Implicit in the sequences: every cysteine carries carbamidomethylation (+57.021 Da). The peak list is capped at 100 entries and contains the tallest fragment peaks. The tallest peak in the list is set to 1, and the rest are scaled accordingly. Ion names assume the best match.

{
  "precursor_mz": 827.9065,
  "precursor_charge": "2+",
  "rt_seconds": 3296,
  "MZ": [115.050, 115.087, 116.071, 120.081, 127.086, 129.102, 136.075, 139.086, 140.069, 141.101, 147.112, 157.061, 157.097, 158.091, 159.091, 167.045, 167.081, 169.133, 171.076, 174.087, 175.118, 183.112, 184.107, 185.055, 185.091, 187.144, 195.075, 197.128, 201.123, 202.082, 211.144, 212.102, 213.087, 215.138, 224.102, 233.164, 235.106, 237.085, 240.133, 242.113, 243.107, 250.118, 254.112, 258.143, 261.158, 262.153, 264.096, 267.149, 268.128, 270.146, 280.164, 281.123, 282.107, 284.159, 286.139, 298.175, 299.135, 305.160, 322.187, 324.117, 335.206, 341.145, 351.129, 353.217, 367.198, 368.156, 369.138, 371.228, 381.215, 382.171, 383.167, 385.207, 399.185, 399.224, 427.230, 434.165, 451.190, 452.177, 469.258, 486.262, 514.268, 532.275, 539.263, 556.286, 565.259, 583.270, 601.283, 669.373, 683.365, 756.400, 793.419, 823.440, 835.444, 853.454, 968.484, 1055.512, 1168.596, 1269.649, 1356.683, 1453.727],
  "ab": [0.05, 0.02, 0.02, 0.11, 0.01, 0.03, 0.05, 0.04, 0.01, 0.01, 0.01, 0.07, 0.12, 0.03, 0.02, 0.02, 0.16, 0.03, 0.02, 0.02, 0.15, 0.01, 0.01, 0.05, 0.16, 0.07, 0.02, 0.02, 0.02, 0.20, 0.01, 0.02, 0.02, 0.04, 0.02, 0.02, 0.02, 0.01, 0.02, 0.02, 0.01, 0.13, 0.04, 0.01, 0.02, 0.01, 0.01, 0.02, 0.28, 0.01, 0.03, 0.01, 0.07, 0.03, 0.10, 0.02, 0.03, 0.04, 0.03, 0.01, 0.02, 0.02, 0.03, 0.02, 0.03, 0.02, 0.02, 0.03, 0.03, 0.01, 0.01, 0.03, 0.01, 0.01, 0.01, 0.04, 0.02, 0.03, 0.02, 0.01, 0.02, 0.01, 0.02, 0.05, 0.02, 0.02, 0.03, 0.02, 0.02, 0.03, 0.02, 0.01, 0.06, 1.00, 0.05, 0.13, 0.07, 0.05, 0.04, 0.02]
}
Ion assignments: y1+ +R 175.118, y2+ +F 322.187, y3+ +F 469.258, y4+ +S 556.286, y5+ +L 669.373, y6+ +S 756.400, y7+ +P 853.454, y7++ 427.230, y8+ +D 968.484, y9+ +S 1055.512, y10+ +L 1168.596, y11+ +T 1269.649, y12+ +S 1356.683, y13+ +P 1453.727, b2+ +SN 202.082, b3+ +P 299.135, y1-NH3+ 158.091, y2-NH3+ 305.160, y4-NH3+ 539.263, y7-H2O+ 835.444, b2-NH3+ 185.055, b3-H2O+ 281.123, b3-NH3+ 282.107, b4-H2O+ 368.156, b4-NH3+ 369.138, b6-NH3+ 583.270, a2+ 174.087, int. PS-CO 157.097, int. PS-H2O 167.081, int. LS-H2O 183.112, int. NP-CO 184.107, int. PS 185.091, int. TL-CO 187.144, int. TL-H2O 197.128, int. LS 201.123, int. NP 212.102, int. DP 213.087, int. TL 215.138, int. SF 235.106, int. PST-H2O 268.128, int. PSL-H2O 280.164, int. PST 286.139, int. PSL 298.175, int. PSLS 385.207, int. PSTL 399.224, int. PSLSF 532.275, int. PSTLSD 601.283, immonium F 120.081
First choice: SNPSTLSDPSLSFFR
Probability correct: 99%
Could also be: n/a
Mods: none; Monoisotopic mass: 1653.7999 Da; Precursor mass error: -0.8 ppm; Bonds covered: 13 of 14; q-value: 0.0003; Neutral mass: 1653.798 Da

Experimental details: Proteolysis: trypsin. How were the ions fragmented? By HCD.